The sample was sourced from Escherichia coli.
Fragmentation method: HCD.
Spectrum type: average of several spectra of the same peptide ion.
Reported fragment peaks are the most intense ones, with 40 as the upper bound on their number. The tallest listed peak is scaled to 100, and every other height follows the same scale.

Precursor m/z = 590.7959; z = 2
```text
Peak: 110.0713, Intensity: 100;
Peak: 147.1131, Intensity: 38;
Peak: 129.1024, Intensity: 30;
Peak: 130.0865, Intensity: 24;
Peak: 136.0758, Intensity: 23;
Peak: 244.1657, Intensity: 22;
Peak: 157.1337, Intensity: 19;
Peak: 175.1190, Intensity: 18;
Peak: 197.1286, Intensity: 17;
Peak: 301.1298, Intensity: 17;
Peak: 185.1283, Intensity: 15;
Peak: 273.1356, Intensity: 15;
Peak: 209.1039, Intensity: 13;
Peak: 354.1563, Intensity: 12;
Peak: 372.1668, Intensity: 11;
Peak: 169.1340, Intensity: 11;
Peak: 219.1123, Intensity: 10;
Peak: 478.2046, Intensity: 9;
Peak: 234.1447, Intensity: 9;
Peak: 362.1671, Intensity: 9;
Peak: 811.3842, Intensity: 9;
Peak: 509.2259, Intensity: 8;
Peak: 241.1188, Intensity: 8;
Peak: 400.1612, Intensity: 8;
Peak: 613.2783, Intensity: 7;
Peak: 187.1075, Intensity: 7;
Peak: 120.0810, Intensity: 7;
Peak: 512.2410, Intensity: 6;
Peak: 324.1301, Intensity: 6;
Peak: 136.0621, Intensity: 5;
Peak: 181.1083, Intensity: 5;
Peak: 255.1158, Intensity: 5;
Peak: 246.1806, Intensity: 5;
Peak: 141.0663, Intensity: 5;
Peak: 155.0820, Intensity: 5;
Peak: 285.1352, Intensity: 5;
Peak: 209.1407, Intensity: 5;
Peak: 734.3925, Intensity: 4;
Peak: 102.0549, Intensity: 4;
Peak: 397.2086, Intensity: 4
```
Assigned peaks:
147.11	y1
397.21	y3
512.24	y4
613.28	y5
811.38	y7
185.13	b2
129.10	y1-H2O
130.09	y1-NH3
157.13	a2
136.08	imm Y
Candidate: ALANPTTN(deam)SYK
Confidence in the match: 0.99
Matched intensity: 33%
Backbone bonds with an ion: 6 of 10